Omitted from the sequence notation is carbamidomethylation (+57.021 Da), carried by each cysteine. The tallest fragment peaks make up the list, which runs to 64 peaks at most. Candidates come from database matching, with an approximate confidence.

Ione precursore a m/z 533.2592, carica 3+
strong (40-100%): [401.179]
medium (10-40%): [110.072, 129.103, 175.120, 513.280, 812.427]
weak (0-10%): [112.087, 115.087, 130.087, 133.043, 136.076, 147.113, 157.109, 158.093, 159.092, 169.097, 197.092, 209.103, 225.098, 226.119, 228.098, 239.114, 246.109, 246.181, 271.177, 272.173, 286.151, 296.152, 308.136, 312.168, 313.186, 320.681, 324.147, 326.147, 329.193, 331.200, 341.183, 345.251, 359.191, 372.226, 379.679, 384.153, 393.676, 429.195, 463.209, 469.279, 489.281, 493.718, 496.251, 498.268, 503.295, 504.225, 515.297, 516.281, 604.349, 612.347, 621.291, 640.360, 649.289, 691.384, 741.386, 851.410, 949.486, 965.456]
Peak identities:
  175.120 y1+
  272.173 y2+
  329.193 y3+
  513.280 y5+
  612.347 y6+
  741.386 y7+
  812.427 y8+
  949.486 y9+
  225.098 b2+
  326.147 b3+
  463.209 b4+
  649.289 b5+
  393.676 b6++
  429.195 b7++
  493.718 b8++
  157.109 y1-H2O+
  158.093 y1-NH3+
  312.168 y3-NH3+
  496.251 y5-NH3+
  308.136 b3-H2O+
  621.291 a5+
  341.183 int. VPSG
  110.072 immonium H
  112.087 immonium R-NH3
  159.092 immonium W
Proposed peptide: HSTHWHAEVPSGPR 99%
Calculated monoisotopic mass: 1596.7546 Da
Source protein: Hexose transporter HXT13 (NCU01633, Q1K4S3)
Position in protein: 498-511
Species: Neurospora crassa
Residues the ladder does not order: H1-S2, P10-S11

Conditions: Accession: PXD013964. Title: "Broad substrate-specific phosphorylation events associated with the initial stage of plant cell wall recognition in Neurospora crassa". In terms of species, the sample is from Neurospora crassa. Sample details: strain: FGSC 2489; genotype: wild type; medium: Vogel's salts, pre-grown on 2% sucrose; treatment: cellobiose; dose: 0.5%; time: 2 minute. Cleaved with trypsin. Acquired on Q Exactive.